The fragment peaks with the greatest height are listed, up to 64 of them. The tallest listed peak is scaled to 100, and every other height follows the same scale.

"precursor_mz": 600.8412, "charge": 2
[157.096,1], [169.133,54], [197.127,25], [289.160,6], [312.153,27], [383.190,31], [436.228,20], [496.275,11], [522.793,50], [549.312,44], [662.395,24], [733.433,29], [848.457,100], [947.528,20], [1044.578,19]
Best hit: GVPVDAILFGGR, probability 50%; alternatively GVPVDAIIFGGR, probability 50%
Leucine and isoleucine cannot be told apart here.
Measured neutral mass: 1199.668 Da
Assignments, assuming the first: 848.46 [y8]; 169.13 [internal VP-CO]; 522.79 [y10^2]; 549.31 [y5]; 383.19 [internal PVDA]; 733.43 [y7]; 312.15 [internal PVD]; 197.13 [internal VP]; 662.40 [y6]; 947.53 [y9]; 436.23 [y4]; 1044.58 [y10]; 496.28 [internal PVDAI]; 289.16 [y3]; 157.10 [b2]

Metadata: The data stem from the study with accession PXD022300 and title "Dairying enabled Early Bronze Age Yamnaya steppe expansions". Ancient dental calculus from individuals of the western Eurasian steppe, from the Eneolithic to the Late Bronze Age, was analysed by shotgun palaeoproteomics. The aim was to detect dietary milk proteins and their animal source, and to test whether dairying began at the start of the Early Bronze Age. Each run is one individual's calculus extract. Sample conditions: organism: Homo sapiens; material: dental calculus (ancient). Proteins were proteolysed with trypsin. The instrument was Q Exactive HF.